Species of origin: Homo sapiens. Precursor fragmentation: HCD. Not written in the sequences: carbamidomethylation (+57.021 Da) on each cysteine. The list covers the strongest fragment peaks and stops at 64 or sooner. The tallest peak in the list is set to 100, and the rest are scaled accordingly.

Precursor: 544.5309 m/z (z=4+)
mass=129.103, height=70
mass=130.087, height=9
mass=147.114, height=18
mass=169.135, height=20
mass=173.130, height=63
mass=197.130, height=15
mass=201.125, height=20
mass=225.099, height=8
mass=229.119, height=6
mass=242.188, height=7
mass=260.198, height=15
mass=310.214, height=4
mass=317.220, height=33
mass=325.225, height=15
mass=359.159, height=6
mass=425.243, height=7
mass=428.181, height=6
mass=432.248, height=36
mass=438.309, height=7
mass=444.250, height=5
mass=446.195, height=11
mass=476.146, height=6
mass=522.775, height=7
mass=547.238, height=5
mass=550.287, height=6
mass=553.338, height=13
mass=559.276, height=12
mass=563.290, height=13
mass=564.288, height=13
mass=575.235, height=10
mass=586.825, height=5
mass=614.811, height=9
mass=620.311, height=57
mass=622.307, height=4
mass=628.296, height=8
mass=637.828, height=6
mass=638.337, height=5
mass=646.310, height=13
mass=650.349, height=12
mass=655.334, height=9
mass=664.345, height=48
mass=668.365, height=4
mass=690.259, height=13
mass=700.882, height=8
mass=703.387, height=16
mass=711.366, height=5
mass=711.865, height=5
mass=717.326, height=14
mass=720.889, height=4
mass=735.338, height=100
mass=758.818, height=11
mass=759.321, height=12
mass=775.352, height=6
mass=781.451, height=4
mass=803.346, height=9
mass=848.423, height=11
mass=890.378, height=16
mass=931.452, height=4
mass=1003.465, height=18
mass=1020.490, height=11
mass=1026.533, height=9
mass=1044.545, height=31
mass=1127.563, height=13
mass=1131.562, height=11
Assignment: SIKDDSEDLKPVIDGMDGIK
Estimated confidence: 0.99
Lower-ranked matches: none
Molecular formula: C92H155N23O35S; Calculated monoisotopic mass: 2174.0777 Da; Protein's organism: Homo sapiens; Order not shown by the fragments: S1-I2, K3-D4
Identified fragments: y1 (147.114), y2 (260.198), y3 (317.220), y4 (432.248), y5 (563.290), y6 (620.311), y7 (735.338), y8 (848.423), y10 (1044.545), y10(2+) (522.775), y11(2+) (586.825), y13(2+) (700.882), b2 (201.125), b4 (444.250), b5 (559.276), b6 (646.310), b7 (775.352), b8 (890.378), b9 (1003.465), b10 (1131.562), b11(2+) (614.811), b12(2+) (664.345), b13(2+) (720.889), y1-H2O (129.103), y1-NH3 (130.087), y2-H2O (242.188), y7-H2O (717.326), y10-H2O (1026.533), b6-H2O (628.296), b12-H2O(2+) (655.334), a2 (173.130), internal PV-CO (169.135), internal PV (197.130), internal DL (229.119), internal PVI (310.214), internal KPV (325.225), internal KDD (359.159), internal PVID (425.243), internal LKPV (438.309), internal KDDS (446.195)